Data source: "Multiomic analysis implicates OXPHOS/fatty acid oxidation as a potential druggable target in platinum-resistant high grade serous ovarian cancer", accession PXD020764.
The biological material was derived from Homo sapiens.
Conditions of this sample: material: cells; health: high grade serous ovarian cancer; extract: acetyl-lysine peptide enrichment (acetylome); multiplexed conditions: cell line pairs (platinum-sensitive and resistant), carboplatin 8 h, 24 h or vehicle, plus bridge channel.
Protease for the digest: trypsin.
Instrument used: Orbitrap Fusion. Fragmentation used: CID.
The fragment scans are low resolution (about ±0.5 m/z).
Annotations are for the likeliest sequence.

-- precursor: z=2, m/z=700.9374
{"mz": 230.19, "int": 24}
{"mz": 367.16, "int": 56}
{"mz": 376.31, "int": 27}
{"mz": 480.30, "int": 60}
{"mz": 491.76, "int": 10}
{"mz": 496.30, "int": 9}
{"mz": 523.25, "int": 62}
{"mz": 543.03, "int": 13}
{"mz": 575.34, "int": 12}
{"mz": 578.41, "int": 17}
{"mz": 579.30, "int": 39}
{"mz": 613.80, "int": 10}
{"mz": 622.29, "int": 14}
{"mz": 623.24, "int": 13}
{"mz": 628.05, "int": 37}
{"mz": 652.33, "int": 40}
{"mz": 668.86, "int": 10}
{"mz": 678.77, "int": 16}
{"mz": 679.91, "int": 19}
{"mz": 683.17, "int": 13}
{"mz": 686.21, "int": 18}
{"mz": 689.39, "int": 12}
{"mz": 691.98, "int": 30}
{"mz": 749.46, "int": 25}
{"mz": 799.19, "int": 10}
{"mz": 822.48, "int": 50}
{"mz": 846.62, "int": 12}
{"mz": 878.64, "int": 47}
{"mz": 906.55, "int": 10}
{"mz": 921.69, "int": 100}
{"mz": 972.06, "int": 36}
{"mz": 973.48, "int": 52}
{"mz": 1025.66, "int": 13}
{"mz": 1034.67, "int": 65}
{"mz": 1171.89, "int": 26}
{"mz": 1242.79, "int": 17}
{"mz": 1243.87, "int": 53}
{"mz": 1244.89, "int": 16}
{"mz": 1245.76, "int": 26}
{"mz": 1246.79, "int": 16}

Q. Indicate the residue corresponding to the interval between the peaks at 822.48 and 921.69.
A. Difference 99.21, in line with valine (V) (residue mass 99.07).

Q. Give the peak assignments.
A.
* 376.31 = y1
* 523.25 = y2
* 652.33 = y3
* 822.48 = y4
* 921.69 = y5
* 1034.67 = y6
* 367.16 = b1
* 480.30 = b2
* 579.30 = b3
* 749.46 = b4
* 878.64 = b5
* 1025.66 = b6
* 691.98 = parent-H2O++

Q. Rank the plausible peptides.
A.
1. [TMT6plex]-HIVK[Acetyl]EFK[TMT6plex]	confident

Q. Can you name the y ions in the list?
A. y1, y2, y3, y4, y5 and y6.

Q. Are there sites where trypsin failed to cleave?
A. Missed cleavages: none.

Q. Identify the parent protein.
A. Stress-70 protein, mitochondrial (HSPA9, P38646), residues 285 to 291.